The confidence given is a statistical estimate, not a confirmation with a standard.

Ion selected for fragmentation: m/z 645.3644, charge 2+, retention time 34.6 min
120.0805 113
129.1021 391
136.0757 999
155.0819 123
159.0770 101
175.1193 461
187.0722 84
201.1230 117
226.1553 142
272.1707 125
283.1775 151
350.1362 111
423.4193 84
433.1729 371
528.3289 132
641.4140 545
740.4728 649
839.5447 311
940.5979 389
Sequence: DAYTVVIQKPR
Reliability: firm
Molecular formula: C58H96N16O17
Mass error: +0.2 ppm
Matched intensity: 84%
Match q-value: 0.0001
Observed mass: 1288.714 Da
Peak assignments:
120.0805 113 n/a
129.1021 391 n/a
136.0757 999 Imm-Y
155.0819 123 n/a
159.0770 101 a2
175.1193 461 y1
187.0722 84 b2
201.1230 117 internal TV
226.1553 142 internal KP
272.1707 125 y2
283.1775 151 n/a
350.1362 111 b3
423.4193 84 n/a
433.1729 371 b4-H2O
528.3289 132 y4
641.4140 545 y5
740.4728 649 y6
839.5447 311 y7
940.5979 389 y8

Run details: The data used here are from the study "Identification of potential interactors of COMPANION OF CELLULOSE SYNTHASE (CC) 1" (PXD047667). Sampled organism(s): Arabidopsis thaliana. Sample details: material: seedlings; time: 10 days growth; medium: liquid half-strength Murashige and Skoog with 1% sucrose; extract: microsomal fraction, anti-GFP immunoprecipitation. Enzyme used for proteolysis: trypsin. Fragmentation by HCD; spectra measured on Q Exactive HF.